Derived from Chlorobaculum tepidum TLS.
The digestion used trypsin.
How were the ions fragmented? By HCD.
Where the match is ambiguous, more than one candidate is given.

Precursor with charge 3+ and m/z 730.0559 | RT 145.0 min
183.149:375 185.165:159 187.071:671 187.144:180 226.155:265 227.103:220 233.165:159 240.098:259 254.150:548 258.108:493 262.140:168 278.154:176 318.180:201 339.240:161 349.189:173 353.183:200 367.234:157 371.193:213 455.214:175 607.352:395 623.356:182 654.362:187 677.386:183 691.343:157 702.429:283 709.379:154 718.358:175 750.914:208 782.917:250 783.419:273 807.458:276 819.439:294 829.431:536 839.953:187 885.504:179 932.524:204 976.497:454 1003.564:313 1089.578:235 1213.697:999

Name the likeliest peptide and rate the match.
#1 GEAPGVLFGM[Oxidation]PIAIKDNIAMK, 0.99

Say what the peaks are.
m/z 187.071: b2
m/z 240.098: b3-H2O
m/z 254.150: internal PGV
m/z 258.108: b3
m/z 278.154: y2
m/z 318.180: internal LFG
m/z 349.189: y3
m/z 367.234: internal PGVL
m/z 607.352: y11++
m/z 691.343: y6
m/z 709.379: y13++
m/z 750.914: y14-CH4SO++
m/z 782.917: y14++
m/z 783.419: y14++ isotope
m/z 819.439: y7
m/z 932.524: y8
m/z 1003.564: y9
m/z 1213.697: y11
Probably co-isolated: EQIIFPEIDIDK (2+), giving y2 262.140, b3 371.193, y7 829.431, y8 976.497, y9 1089.578